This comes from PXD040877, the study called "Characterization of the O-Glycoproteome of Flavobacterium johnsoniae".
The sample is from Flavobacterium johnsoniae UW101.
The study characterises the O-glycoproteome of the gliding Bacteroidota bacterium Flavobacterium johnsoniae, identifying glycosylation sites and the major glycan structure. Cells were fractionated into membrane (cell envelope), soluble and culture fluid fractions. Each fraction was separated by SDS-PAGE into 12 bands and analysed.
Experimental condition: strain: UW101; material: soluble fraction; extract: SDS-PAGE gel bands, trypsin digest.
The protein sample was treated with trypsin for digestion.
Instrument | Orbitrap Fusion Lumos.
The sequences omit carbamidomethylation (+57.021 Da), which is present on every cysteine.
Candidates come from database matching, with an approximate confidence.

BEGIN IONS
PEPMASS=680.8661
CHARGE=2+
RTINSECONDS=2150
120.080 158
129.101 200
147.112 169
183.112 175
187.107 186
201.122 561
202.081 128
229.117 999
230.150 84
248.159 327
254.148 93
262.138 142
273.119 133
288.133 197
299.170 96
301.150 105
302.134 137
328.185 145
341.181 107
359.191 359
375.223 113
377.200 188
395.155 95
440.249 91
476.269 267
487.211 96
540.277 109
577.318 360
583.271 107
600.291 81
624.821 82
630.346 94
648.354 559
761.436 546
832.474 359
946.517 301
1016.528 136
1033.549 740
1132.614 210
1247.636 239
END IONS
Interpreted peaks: 129.101 is y1-H2O, 147.112 is y1, 187.107 is int VS, 201.122 is a2, 202.081 is int SN, 229.117 is b2, 230.150 is y2-H2O, 248.159 is y2, 273.119 is int SNA, 299.170 is int NAL, 301.150 is int VSN, 302.134 is int DVS, 328.185 is b3, 359.191 is y3-H2O, 377.200 is y3, 476.269 is y4, 577.318 is y5, 583.271 is b6-NH3, 600.291 is b6, 630.346 is y6-H2O, 648.354 is y6, 761.436 is y7, 832.474 is y8, 946.517 is y9, 1016.528 is y10-NH3, 1033.549 is y10, 1132.614 is y11, 1247.636 is y12
Rank 1: IDVSNALATVETK (almost certain)
Modified residues: none | Elemental formula: C58H101N15O22 | Precursor mass error: -5.1 ppm | Protein's organism: Flavobacterium johnsoniae | Precursor neutral mass: 1359.718 Da